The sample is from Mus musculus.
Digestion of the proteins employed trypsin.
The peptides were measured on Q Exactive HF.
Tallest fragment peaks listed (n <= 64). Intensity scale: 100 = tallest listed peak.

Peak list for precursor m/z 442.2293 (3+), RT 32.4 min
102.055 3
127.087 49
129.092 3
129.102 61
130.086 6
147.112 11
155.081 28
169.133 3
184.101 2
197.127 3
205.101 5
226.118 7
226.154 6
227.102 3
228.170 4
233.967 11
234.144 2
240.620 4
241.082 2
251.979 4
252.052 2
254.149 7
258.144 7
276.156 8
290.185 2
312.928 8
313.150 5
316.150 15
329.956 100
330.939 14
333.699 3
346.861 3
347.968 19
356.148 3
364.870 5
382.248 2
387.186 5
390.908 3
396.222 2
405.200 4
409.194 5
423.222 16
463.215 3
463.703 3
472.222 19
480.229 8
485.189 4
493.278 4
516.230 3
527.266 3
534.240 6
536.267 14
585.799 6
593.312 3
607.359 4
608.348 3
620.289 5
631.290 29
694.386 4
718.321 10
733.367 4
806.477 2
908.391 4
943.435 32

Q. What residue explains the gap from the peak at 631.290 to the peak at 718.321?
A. The spacing comes out at 87.031. That corresponds to serine (S), residue mass 87.032.

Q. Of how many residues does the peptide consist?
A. 12 residues in total.

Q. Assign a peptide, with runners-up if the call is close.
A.
* GPVKPQSPEEEK (confidence 99%)

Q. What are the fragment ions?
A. 147.112 is y1 +K, 276.156 is y2 +E, 405.200 is y3 +E, 534.240 is y4 +E, 631.290 is y5 +P, 316.150 is y5++, 718.321 is y6 +S, 943.435 is y8 +PQ, 472.222 is y8++, 536.267 is y9++ +K, 585.799 is y10++ +V, 423.222 is y11+++ +P, 155.081 is b2 +GP, 254.149 is b3 +V, 382.248 is b4 +K, 607.359 is b6 +PQ, 694.386 is b7 +S, 396.222 is b8++ +P, 129.102 is y1-H2O, 130.086 is y1-NH3, 258.144 is y2-H2O, 387.186 is y3-H2O, 516.230 is y4-H2O, 463.215 is y8-H2O++, 463.703 is y8-NH3++, 527.266 is y9-H2O++, 127.087 is a2, 226.154 is a3, 169.133 is internal PV-CO, 197.127 is internal PV, 226.118 is internal PQ, 227.102 is internal PE, 228.170 is internal VK, 313.150 is internal PQS, 356.148 is internal PEE, 485.189 is internal PEEE, 102.055 is immonium E